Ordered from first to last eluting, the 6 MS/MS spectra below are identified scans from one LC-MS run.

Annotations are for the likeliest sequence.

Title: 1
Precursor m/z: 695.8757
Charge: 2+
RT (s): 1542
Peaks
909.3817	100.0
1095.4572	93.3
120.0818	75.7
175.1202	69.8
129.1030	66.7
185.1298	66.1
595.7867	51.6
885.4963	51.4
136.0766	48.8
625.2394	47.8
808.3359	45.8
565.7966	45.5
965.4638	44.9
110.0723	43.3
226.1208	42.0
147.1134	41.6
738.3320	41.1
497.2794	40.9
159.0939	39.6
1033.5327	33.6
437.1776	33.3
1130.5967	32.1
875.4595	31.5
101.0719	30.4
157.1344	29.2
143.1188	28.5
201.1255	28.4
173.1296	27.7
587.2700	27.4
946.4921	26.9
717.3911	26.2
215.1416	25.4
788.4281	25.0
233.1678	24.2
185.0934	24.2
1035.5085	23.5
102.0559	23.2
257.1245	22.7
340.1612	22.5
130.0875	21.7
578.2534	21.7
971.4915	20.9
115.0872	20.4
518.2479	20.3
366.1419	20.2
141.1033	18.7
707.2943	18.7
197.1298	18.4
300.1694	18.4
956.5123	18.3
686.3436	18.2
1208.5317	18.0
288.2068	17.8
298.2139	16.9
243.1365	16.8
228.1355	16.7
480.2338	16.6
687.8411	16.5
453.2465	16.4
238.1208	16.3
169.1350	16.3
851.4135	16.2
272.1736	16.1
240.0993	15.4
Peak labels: 175.1202 is y1; 717.3911 is y6; 788.4281 is y7; 875.4595 is y8; 946.4921 is y9; 1033.5327 is y10; 1130.5967 is y11; 565.7966 is y11(2+); 233.1678 is a2; 101.0719 is imm. Q; 102.0559 is imm. E; 120.0818 is imm. F
Possible peptides:
- LFPSASATEAIQR 99%
Share of listed intensity explained: 22%
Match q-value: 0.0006

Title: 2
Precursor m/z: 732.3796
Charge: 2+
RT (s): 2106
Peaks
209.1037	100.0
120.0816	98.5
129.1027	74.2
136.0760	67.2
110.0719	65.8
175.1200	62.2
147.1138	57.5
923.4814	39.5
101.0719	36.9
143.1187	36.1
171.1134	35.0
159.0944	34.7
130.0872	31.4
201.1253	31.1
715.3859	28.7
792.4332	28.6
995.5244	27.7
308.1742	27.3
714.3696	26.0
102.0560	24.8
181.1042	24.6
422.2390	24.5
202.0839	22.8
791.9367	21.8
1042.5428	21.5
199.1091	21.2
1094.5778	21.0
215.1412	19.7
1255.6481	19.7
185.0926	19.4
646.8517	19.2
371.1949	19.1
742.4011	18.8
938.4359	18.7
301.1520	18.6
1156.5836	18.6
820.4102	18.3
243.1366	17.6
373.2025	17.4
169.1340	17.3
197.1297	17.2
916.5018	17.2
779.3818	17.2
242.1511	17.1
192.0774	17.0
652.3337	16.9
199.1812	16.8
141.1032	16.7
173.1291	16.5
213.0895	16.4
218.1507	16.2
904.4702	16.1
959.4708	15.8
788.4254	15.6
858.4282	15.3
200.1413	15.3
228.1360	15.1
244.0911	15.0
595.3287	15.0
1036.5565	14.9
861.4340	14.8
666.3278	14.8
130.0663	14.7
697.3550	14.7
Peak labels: 147.1138 is y1; 422.2390 is y3; 1042.5428 is y8; 1156.5836 is y9; 1255.6481 is y10; 209.1037 is b2; 308.1742 is b3; 129.1027 is y1-H2O; 130.0872 is y1-NH3; 301.1520 is internal VNS; 101.0719 is imm. Q; 110.0719 is imm. H; 120.0816 is imm. F; 159.0944 is imm. W
Possible peptides:
- AHVNSSWFIFQK 90%
Share of listed intensity explained: 37%
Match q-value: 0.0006

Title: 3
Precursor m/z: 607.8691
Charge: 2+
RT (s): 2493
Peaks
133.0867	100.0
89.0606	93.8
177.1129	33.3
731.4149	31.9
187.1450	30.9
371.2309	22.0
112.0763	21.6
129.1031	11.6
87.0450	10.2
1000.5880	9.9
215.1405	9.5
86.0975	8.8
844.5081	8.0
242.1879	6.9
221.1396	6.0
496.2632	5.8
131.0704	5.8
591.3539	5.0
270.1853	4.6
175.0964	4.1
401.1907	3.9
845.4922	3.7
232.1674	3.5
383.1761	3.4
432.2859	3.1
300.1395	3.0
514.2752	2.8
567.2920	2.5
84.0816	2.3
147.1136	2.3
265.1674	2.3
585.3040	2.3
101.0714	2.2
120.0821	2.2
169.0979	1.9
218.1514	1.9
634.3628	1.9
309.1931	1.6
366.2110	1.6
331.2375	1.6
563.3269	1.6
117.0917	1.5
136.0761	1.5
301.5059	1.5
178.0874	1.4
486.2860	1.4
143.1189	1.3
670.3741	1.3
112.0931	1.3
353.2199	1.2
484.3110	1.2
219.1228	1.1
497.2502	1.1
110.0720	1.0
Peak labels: 147.1136 is y1; 731.4149 is y6; 366.2110 is y6(2+); 844.5081 is y7; 242.1879 is b2; 371.2309 is b3; 484.3110 is b4; 129.1031 is y1-H2O; 353.2199 is b3-H2O; 84.0816 is imm. K-NH3; 86.0975 is imm. L/I
Possible peptides:
- KIELGWEVIK 90%
Share of listed intensity explained: 20%
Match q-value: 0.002

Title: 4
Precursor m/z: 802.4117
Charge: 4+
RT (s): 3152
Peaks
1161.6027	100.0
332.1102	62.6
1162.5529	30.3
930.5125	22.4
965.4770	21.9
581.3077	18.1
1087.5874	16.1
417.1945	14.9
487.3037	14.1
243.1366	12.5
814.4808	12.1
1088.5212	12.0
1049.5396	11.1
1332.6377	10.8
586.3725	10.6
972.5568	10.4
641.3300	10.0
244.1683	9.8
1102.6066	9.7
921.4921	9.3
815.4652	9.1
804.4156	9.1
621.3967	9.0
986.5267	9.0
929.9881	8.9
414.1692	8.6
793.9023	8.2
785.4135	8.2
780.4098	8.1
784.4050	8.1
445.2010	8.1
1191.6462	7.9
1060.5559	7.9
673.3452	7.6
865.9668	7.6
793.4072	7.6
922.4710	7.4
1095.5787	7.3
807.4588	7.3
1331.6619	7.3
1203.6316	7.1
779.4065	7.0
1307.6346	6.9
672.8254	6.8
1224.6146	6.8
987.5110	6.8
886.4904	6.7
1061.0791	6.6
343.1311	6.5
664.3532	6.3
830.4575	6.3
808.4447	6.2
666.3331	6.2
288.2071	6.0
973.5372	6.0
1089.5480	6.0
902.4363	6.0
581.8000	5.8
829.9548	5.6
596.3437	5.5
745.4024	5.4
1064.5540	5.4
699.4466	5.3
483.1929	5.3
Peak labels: 641.3300 is y5; 1102.6066 is y9; 780.4098 is y13(2+); 829.9548 is y14(2+); 929.9881 is y16(2+); 986.5267 is y17(2+); 1095.5787 is y19(2+); 243.1366 is b2; 921.4921 is y16-NH3(2+); 830.4575 is y14(2+) iso1
Possible peptides:
- LESEEDVSQAFLEAVAEEKPHVKPYFSK 90%
Share of listed intensity explained: 12%
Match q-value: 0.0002

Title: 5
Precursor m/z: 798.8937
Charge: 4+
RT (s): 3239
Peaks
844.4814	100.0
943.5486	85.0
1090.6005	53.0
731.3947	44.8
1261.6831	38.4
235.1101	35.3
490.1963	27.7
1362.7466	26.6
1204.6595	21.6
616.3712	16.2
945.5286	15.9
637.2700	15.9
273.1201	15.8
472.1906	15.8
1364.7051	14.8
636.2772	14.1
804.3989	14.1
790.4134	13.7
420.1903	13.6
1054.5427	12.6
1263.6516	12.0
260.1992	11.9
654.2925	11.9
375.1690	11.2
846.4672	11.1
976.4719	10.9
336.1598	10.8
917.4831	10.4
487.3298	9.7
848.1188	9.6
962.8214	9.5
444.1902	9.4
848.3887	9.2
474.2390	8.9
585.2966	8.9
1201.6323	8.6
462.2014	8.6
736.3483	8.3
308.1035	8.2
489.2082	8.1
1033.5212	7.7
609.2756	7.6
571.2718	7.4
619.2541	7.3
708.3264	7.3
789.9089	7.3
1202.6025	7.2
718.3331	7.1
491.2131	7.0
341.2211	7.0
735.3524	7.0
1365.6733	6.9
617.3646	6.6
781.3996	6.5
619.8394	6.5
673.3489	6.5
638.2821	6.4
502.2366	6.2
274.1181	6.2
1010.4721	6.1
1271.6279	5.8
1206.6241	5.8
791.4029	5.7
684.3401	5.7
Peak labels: 804.3989 is y6; 917.4831 is y7; 1054.5427 is y8; 1201.6323 is y9; 976.4719 is y16(2+); 308.1035 is b2; 708.3264 is b13(2+)
Possible peptides:
- FC[+57.0215]GSSLPHELLSSDNALYFHLYSEHLR 90%
Share of listed intensity explained: 8%
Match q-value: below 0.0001

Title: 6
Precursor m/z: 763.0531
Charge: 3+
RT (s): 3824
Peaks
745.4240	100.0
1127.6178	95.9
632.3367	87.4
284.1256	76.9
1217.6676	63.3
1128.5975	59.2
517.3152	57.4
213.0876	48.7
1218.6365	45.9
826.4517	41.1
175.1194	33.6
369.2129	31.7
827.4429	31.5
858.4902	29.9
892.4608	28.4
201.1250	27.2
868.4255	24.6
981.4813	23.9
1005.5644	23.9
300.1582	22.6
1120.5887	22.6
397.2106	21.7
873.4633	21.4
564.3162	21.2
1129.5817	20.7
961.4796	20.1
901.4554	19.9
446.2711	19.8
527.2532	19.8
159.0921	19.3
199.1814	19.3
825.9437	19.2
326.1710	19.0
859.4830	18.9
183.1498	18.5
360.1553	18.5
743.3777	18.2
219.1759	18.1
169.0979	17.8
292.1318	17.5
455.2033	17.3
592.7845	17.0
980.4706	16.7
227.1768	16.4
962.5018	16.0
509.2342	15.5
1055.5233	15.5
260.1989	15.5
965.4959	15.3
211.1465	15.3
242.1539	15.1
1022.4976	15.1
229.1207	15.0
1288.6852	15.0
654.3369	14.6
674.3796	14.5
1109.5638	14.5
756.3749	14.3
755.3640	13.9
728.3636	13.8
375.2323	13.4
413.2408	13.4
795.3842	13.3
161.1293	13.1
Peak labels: 175.1194 is y1; 375.2323 is y3; 446.2711 is y4; 517.3152 is y5; 632.3367 is y6; 745.4240 is y7; 858.4902 is y8; 1005.5644 is y9; 1120.5887 is y10; 1217.6676 is y11; 1288.6852 is y12; 527.2532 is b6-H2O; 284.1256 is internal APD; 360.1553 is internal PDF; 413.2408 is internal LLDA
Possible peptides:
- GTTEGVYYQAPDFLLDAATVR 99%
Share of listed intensity explained: 35%
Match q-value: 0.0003

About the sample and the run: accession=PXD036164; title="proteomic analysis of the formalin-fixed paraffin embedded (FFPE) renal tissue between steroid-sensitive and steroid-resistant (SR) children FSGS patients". Sample origin: Homo sapiens. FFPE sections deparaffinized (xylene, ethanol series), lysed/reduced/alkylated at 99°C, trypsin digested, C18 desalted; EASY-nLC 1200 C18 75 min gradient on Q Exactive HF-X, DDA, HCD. Cleavage enzyme: trypsin. MS/MS fragmentation: HCD.